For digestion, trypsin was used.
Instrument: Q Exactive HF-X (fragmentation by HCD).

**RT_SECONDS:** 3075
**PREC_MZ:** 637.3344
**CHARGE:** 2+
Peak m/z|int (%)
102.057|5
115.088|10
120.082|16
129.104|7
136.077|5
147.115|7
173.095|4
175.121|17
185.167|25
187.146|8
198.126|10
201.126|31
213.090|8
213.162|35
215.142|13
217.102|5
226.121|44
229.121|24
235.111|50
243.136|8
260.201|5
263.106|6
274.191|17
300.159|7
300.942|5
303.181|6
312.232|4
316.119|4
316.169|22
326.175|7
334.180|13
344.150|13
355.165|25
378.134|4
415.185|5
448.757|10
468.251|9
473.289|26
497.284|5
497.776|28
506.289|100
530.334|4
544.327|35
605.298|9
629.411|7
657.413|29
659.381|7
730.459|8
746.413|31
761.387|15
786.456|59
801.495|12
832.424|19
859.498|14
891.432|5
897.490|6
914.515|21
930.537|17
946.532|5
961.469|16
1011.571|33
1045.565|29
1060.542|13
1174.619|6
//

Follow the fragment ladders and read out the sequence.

The neutral mass calculated from the precursor m/z 637.3344 and charge 2+ is 1272.654 Da.

Beginning at water plus a proton (19.018), read the y ions from the C-terminus:
y1 175.121: +156.103 = R
y2 303.181: +128.060 = Q
y4 473.289: +170.108 = maybe A + V, or G + L/I; order not shown
y5 544.327: +71.038 = A
y6 657.413: +113.086 = L/I
y7 786.456: +129.043 = E
y8 914.515: +128.059 = Q
y9 1011.571: +97.056 = P
Subtract the last y ion from the whole peptide (MH+): 262.09 = maybe D + F, or M + M; order not shown

So far the sequence reads [gap 262.09]PQELA[gap 170.108]QR, with masses in place of the unread parts. Read L as L or I.

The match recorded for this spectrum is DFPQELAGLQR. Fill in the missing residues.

262.09 Da is DF, whose residues add up to 262.095.
170.108 Da is GL, whose residues add up to 170.106.
The peptide's calculated mass is 1272.646 Da.

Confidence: highly likely
Peak assignments: 175.121 y1, 303.181 y2, 473.289 y4, 544.327 y5, 657.413 y6, 786.456 y7, 914.515 y8, 1011.571 y9, 506.289 y9++, 263.106 b2, 897.490 y8-NH3, 448.757 y8-H2O++, 497.284 y9-H2O++, 497.776 y9-NH3++, 235.111 a2, 198.126 internal PQ-CO, 215.142 internal EL-CO, 226.121 internal PQ, 243.136 internal EL, 355.165 internal PQE, 468.251 internal PQEL, 102.057 imm. E, 120.082 imm. F
Likely interfering peptide: VEDALSEELLR (2+, m/z 637.34): 229.121 b2, 344.150 b3, 415.185 b4, 530.334 y4, 659.381 y5, 746.413 y6, 859.498 y7, 930.537 y8, 1045.565 y9